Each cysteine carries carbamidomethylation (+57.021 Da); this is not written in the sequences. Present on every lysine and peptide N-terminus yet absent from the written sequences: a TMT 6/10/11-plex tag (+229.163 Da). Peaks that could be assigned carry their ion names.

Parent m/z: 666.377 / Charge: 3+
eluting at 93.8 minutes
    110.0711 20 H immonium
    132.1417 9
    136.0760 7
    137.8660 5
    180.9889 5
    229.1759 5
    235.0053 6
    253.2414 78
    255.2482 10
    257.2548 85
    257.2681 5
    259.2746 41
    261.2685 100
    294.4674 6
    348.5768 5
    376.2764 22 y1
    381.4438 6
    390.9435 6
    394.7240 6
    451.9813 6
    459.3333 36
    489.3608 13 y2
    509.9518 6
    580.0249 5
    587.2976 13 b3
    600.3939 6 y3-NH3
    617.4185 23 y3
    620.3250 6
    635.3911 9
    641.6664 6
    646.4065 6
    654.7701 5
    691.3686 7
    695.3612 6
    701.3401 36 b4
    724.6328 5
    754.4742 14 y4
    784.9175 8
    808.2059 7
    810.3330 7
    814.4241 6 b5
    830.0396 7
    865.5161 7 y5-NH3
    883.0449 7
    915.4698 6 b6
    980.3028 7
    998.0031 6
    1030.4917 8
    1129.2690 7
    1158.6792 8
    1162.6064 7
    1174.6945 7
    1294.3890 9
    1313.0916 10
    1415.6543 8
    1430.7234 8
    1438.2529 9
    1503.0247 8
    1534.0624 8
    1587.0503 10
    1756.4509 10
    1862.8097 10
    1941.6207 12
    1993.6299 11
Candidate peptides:
  NQDNITSLQHQLK, secure
Mods: only the fixed ones
Monoisotopic mass: 1996.1107 Da
Explained intensity: 20%
Backbone bonds with an ion: 8 of 12
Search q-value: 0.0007
Organism: Mytilus galloprovincialis
Observed mass: 1996.109 Da
Residues the ladder does not order: N1-D3, S7-Q9

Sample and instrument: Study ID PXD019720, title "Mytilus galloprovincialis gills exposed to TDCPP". Species sampled: Mytilus galloprovincialis. Conditions of this sample: run type: fraction series; material: gills; mixed conditions: control, solvent control (acetone) and TDCPP 10 µg/L at 7 and 28 days; extract: high pH reversed-phase peptide fraction; fraction: fraction 7. Proteins were subjected to digestion with trypsin. Spectrometer: LTQ Orbitrap Elite.